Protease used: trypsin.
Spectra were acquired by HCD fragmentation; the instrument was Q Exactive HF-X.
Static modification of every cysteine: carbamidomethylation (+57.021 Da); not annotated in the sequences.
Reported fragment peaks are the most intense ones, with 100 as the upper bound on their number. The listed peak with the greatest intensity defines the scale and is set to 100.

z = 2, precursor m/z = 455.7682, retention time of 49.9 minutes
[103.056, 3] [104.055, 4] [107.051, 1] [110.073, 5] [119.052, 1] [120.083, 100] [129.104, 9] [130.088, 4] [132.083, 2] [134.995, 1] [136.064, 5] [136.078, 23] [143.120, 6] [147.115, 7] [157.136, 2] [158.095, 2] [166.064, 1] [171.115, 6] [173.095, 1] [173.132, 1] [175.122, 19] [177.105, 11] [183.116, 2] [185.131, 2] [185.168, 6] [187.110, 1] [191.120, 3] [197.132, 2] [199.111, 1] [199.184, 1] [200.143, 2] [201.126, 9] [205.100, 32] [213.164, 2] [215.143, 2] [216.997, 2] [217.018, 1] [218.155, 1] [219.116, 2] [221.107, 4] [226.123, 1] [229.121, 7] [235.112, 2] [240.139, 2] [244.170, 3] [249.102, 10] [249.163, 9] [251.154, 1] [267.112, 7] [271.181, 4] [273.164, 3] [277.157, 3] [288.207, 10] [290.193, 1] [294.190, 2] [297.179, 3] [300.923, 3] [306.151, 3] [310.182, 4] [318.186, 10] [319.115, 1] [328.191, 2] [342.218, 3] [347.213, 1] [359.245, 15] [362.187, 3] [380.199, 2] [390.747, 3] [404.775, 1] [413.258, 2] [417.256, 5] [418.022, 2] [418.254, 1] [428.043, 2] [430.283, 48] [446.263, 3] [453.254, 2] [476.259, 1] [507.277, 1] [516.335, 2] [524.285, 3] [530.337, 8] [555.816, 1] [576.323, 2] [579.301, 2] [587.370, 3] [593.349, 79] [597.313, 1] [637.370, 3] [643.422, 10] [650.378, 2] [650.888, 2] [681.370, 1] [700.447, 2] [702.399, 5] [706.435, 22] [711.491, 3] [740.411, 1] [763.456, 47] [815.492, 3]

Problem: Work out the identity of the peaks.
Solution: 175.122 [y1+]; 288.207 [y2+]; 359.245 [y3+]; 430.283 [y4+]; 593.349 [y5+]; 297.179 [y5++]; 706.435 [y6+]; 763.456 [y7+]; 205.100 [b2+]; 318.186 [b3+]; 158.095 [y1-NH3+]; 271.181 [y2-NH3+]; 342.218 [y3-NH3+]; 413.258 [y4-NH3+]; 576.323 [y5-NH3+]; 177.105 [a2+]; 290.193 [a3+]; 143.120 [internal-GL-CO]; 157.136 [internal-AI-CO]; 171.115 [internal-GL]; 185.131 [internal-AI]; 235.112 [internal-YA]; 249.163 [internal-LY-CO]; 277.157 [internal-LY]; 306.151 [internal-YAA]; 120.083 [immonium F]; 136.078 [immonium Y]

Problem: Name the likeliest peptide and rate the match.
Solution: FGLYAAIR
Conf.: near certain, 99%
Alternatives: none

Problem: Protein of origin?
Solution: Membrane protein insertase YidC (oxaAA, A0A2X0SB37, Brochothrix thermosphacta), residues 149 to 156; the same sequence is also encoded elsewhere (other genes: 1).